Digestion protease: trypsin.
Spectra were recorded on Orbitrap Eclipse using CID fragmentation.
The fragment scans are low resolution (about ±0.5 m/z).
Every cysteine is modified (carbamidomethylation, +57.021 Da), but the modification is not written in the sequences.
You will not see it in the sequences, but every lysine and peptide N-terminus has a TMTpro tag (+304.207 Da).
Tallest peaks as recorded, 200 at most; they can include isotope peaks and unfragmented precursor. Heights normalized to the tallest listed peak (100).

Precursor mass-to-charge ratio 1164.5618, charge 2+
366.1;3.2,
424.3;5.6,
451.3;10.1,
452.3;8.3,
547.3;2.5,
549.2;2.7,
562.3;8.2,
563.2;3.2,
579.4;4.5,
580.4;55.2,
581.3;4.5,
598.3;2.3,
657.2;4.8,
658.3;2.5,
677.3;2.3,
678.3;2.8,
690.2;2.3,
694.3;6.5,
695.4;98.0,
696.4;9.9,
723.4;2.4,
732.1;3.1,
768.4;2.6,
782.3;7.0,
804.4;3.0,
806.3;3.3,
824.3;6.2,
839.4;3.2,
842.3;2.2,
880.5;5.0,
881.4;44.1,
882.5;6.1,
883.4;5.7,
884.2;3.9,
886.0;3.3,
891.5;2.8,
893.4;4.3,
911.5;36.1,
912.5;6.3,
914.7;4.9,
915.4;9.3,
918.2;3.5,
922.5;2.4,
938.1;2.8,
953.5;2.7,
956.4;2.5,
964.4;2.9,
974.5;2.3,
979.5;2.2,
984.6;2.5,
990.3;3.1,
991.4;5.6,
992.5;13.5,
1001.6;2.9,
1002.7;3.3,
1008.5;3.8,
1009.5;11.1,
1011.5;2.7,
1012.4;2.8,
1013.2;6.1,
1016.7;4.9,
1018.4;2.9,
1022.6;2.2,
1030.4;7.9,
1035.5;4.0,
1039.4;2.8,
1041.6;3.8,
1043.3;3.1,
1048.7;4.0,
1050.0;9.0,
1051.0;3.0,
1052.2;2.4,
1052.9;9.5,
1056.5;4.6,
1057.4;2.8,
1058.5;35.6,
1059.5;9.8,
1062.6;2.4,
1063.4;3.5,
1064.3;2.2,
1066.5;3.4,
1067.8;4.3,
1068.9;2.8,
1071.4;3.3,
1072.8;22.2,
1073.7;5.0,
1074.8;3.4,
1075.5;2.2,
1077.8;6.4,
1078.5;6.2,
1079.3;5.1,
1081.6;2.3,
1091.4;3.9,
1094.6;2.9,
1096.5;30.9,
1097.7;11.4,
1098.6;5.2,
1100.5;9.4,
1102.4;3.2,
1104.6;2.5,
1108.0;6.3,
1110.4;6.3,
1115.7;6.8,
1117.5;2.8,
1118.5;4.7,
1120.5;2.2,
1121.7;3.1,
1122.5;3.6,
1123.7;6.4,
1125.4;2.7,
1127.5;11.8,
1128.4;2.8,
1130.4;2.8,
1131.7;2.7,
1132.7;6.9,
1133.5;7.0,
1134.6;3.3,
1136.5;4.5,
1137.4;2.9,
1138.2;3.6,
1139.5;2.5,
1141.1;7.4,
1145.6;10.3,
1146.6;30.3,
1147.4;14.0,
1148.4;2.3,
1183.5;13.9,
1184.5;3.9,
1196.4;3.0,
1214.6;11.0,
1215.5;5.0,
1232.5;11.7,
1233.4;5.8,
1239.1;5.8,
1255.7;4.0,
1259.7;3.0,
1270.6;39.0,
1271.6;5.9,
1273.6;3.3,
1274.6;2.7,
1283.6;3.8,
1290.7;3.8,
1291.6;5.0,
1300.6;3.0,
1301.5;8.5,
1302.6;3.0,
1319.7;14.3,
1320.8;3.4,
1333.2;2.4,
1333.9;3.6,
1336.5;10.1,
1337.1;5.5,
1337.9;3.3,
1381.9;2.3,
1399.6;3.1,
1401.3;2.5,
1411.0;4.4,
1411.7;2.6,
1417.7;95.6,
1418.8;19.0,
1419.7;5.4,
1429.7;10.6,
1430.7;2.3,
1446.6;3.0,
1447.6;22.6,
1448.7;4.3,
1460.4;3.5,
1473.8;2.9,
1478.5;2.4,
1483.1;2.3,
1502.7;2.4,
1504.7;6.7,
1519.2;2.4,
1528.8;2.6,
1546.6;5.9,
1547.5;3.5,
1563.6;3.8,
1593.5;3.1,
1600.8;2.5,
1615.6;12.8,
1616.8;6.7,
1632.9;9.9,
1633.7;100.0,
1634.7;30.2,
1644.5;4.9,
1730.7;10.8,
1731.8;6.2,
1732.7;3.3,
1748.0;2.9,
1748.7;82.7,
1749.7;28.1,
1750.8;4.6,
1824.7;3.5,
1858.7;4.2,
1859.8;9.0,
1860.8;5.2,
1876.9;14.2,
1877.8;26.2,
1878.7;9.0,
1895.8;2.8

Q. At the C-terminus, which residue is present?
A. Lysine, K.

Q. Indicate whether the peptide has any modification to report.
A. Nope.

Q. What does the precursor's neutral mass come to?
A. (m/z − 1.00728) × 2 = 2327.109 Da.

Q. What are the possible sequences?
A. FQDSEFSSSQGEDEK
Confidence: 99%
Other contenders: -

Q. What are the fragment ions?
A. y(1) at 451.3, y(2) at 580.4, y(5) at 881.4, y(6) at 1009.5, y(7) at 1096.5, y(8) at 1183.5, y(9) at 1270.6, y(10) at 1417.7, y(11) at 1546.6, y(12) at 1633.7, y(13) at 1748.7, y(14) at 1876.9, b(1) at 452.3, b(4) at 782.3, b(5) at 911.5, b(6) at 1058.5, b(7) at 1145.6, b(8) at 1232.5, b(9) at 1319.7, b(10) at 1447.6, b(11) at 1504.7, b(14) at 1877.8, y(6)-NH3 at 992.5, b(5)-H2O at 893.4, b(6)-NH3 at 1041.6, b(7)-H2O at 1127.5, b(8)-H2O at 1214.6, b(9)-H2O at 1301.5, b(10)-H2O at 1429.7, a(1) at 424.3, b(2)-H2O or y(2)-H2O at 562.3, y(3) or b(3) at 695.4, b(12)-H2O or y(12)-H2O at 1615.6, b(13)-H2O or y(13)-H2O at 1730.7, b(14)-H2O or y(14)-NH3 at 1859.8, y(2) isotope at 581.3, y(5) isotope at 882.5, b(5) isotope at 912.5, b(6) isotope at 1059.5, y(7) isotope at 1097.7, b(7)-H2O isotope at 1128.4, y(8) isotope at 1184.5, b(8) isotope at 1233.4, y(9) isotope at 1271.6, b(9) isotope at 1320.8, y(10) isotope at 1418.8, b(10) isotope at 1448.7, y(11) isotope at 1547.5, y(12) isotope at 1634.7, y(13) isotope at 1749.7, b(14) isotope at 1878.7

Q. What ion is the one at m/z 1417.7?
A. The ion at m/z 1417.7 is y(10), corresponding to the last 10 residues (FSSSQGEDEK), charge 1+.